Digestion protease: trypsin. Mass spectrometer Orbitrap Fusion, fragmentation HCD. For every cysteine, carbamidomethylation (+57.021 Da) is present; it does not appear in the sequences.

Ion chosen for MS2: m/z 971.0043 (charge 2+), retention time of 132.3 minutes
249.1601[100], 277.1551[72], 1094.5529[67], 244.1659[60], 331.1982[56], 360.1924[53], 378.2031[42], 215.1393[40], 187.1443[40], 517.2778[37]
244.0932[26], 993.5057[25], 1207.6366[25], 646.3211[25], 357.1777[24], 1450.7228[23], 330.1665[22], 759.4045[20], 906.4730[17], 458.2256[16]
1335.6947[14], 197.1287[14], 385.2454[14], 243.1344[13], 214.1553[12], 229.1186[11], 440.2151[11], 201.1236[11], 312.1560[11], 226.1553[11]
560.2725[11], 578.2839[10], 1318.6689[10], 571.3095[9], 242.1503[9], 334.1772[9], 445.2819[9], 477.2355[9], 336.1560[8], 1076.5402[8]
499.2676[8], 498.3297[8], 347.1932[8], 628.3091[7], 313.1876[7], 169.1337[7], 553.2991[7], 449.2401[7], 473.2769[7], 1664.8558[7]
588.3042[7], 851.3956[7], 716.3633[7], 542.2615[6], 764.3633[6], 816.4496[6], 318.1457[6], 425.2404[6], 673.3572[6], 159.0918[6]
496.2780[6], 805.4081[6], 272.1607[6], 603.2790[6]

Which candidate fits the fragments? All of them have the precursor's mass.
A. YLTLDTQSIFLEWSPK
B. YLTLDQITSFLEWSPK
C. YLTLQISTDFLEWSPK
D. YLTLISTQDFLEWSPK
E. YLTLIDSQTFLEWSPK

Best fit: B
Matched b and y ion counts: 11 for A, 14 for B, 10 for C, 10 for D and 10 for E.

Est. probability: 99%
Ions assigned:
* 244.1659 = y2 +PK
* 331.1982 = y3 +S
* 517.2778 = y4 +W
* 646.3211 = y5 +E
* 759.4045 = y6 +L
* 906.4730 = y7 +F
* 993.5057 = y8 +S
* 1094.5529 = y9 +T
* 1207.6366 = y10 +I
* 1335.6947 = y11 +Q
* 1450.7228 = y12 +D
* 1664.8558 = y14 +TL
* 277.1551 = b2 +YL
* 378.2031 = b3 +T
* 226.1553 = y2-H2O
* 313.1876 = y3-H2O
* 499.2676 = y4-H2O
* 628.3091 = y5-H2O
* 1076.5402 = y9-H2O
* 1318.6689 = y11-NH3
* 360.1924 = b3-H2O
* 473.2769 = b4-H2O
* 588.3042 = b5-H2O
* 716.3633 = b6-H2O
* 249.1601 = a2
* 187.1443 = internal-LT-CO
* 197.1287 = internal-LT-H2O
* 201.1236 = internal-LD-CO
* 214.1553 = internal-QI-CO
* 215.1393 = internal-LT
* 229.1186 = internal-LD
* 242.1503 = internal-QI
* 243.1344 = internal-LE
* 244.0932 = internal-DQ
* 312.1560 = internal-TLD-H2O
* 318.1457 = internal-TSF-H2O
* 330.1665 = internal-TLD
* 336.1560 = internal-TSF
* 357.1777 = internal-LDQ
* 449.2401 = internal-ITSF
* 458.2256 = internal-TLDQ
* 477.2355 = internal-SFLE
* 159.0918 = imm. W